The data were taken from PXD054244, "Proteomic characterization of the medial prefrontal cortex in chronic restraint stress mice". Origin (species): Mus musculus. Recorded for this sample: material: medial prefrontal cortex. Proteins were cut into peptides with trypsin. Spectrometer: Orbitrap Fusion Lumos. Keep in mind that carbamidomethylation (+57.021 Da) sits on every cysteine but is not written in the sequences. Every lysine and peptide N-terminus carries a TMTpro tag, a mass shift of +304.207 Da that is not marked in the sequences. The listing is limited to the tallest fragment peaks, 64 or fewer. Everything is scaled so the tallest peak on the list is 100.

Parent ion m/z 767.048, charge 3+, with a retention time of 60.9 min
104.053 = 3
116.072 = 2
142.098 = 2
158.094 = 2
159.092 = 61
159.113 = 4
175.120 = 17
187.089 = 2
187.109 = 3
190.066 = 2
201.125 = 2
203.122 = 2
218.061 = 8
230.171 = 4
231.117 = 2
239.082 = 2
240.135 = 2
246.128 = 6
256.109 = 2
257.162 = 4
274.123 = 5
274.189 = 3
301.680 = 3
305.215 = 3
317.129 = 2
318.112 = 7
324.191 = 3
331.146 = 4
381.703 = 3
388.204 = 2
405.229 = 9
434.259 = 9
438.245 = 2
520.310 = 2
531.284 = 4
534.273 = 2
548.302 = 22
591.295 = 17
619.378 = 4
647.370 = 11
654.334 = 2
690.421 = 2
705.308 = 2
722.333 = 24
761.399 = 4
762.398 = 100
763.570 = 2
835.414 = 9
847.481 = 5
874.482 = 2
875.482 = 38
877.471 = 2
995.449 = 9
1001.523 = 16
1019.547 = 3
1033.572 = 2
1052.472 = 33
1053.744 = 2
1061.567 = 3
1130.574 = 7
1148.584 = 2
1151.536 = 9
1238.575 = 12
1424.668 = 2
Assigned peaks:
y1 175.12
y2 274.19
y3 405.23
y4 534.27
y5 591.30
y6 722.33
y7 835.41
y8 995.45
y9 1052.47
y10 1151.54
y11 1238.58
b1 434.26
b2 548.30
b3 647.37
b4 762.40
b5 875.48
b6 1061.57
b7 1148.58
y1-NH3 158.09
y2-NH3 257.16
y3-NH3 388.20
y6-NH3 705.31
b7-H2O 1130.57
a2 520.31
a3 619.38
a5 847.48
a6 1033.57
internal SV-CO 159.11
internal SV 187.11
internal GC-CO 190.07
internal MV-CO 203.12
internal GC 218.06
internal MV 231.12
internal CI-CO 246.13
internal CI 274.12
internal VGC 317.13
internal MGE 318.11
internal GCI 331.15
M immonium 104.05
W immonium 159.09
cleaved tag 305.22
Peptide matches:
1. ENVDIWSVGCIMGEMVR	99%
Formula: C92[13C]7H160N24[15N]2O30S3 | Intensity explained: 88% | Cleavages seen: 16 of 16 | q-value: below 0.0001 | From protein: Mitogen-activated protein kinase 10 (Mapk10, Q61831) | Residues: 242-258 | Species: Mus musculus | Precursor neutral mass: 2298.122 Da